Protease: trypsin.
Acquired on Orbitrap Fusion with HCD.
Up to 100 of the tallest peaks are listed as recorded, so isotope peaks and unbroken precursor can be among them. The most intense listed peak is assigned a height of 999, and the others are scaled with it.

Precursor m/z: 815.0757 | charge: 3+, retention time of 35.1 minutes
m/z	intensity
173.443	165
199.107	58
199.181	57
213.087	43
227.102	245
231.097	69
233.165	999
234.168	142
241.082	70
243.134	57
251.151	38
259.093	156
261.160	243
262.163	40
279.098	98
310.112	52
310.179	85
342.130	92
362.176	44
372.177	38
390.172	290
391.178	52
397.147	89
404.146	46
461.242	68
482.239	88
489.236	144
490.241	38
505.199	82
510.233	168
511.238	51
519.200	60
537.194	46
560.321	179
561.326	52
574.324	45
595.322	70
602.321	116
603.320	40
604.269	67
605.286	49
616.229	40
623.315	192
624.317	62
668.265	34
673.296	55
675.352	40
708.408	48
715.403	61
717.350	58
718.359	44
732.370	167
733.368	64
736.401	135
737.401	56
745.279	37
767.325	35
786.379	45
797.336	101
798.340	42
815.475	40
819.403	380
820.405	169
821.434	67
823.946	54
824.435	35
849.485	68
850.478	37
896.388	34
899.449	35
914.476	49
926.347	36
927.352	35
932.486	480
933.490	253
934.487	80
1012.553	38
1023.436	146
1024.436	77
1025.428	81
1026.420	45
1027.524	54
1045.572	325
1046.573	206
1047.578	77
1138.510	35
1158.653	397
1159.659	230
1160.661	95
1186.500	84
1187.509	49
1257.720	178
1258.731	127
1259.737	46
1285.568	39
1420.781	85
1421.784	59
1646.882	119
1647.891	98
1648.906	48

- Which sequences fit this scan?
  FIEEYDPEYVLILSGDHIYK
Estimated confidence: near certain
Alternatives: -

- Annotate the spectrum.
  a2: 233.165
y8: 932.486
y10: 1158.653
y7: 819.403
y9: 1045.572
y8 isotope: 933.490
int PE: 227.102
b2: 261.160
y10 isotope: 1159.659
y9 isotope: 1046.573
y4: 560.321
y11: 1257.720
y7 isotope: 820.405
y6: 732.370
int EE: 259.093
b8: 1023.436
int PEYV: 489.236
a2 isotope: 234.168
y11 isotope: 1258.731
y14: 1646.882
int PEYVL: 602.321
b6: 797.336
y14 isotope: 1647.891
int YD: 279.098
y10 2nd isotope: 1160.661
int DPE: 342.130
int SGDH: 397.147
y12: 1420.781
y2: 310.179
b9: 1186.500
y8 2nd isotope: 934.487
y9 2nd isotope: 1047.578
b8 isotope: 1024.436
int EE-H2O: 241.082
int EE-CO: 231.097
y6 isotope: 733.368
int PEYVLI: 715.403
y12 isotope: 1421.784
int PE-CO: 199.107
int IE: 243.134
y14++: 823.946
y17++: 1027.524
y4 isotope: 561.326
y8-H2O: 914.476
b9 isotope: 1187.509
y14 2nd isotope: 1648.906
y11 2nd isotope: 1259.737
int DP: 213.087
b6 isotope: 798.340
int PEYVL isotope: 603.320
b2 isotope: 262.163
y5: 675.352
b10: 1285.568
int HI: 251.151
int IEE: 372.177
int PEYV isotope: 490.241

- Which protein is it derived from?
  Glucose-1-phosphate adenylyltransferase (glgC, Q8RF63), residues 116 to 135.

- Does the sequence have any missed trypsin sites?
  It has none.

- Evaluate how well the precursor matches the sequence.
  Calc. m/z 815.0738, error +2.4 ppm.